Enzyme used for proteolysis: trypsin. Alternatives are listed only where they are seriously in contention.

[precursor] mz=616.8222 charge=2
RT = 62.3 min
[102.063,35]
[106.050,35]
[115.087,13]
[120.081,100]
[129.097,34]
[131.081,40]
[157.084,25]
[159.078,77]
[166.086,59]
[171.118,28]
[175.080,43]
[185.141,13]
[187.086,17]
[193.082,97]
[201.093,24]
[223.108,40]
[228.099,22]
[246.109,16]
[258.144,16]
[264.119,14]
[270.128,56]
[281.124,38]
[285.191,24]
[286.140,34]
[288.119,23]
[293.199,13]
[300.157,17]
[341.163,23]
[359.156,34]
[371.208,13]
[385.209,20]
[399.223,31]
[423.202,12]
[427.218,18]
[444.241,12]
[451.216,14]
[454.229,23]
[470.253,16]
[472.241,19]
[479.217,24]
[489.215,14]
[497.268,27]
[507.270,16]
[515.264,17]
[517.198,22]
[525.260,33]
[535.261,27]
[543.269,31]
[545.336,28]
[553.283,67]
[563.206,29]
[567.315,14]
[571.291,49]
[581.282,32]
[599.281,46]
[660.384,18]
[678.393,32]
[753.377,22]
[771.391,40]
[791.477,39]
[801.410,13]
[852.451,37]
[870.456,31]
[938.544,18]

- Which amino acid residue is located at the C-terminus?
  S, serine.

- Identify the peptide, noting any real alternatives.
  GTEALLDAVVASS - near certain, 99%

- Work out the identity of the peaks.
  y1 = 106.050; y2 = 193.082; y3 = 264.119; b2 = 159.078; b3 = 288.119; b4 = 359.156; b5 = 472.241; b8 = 771.391; b9 = 870.456; y3-18 = 246.109; y5-18 = 444.241; b5-18 = 454.229; b6-18 = 567.315; b8-18 = 753.377; b9-18 = 852.451; a2 = 131.081; internal VAS = 258.144; internal DAV = 286.140; internal LDA = 300.157; internal DAVV = 385.209; internal LDAV = 399.223

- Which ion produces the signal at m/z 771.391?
  Peak m/z 771.391 -> b8: the first 8 residues (GTEALLDA), charge 1+.

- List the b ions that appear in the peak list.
  b2, b3, b4, b5, b8 and b9.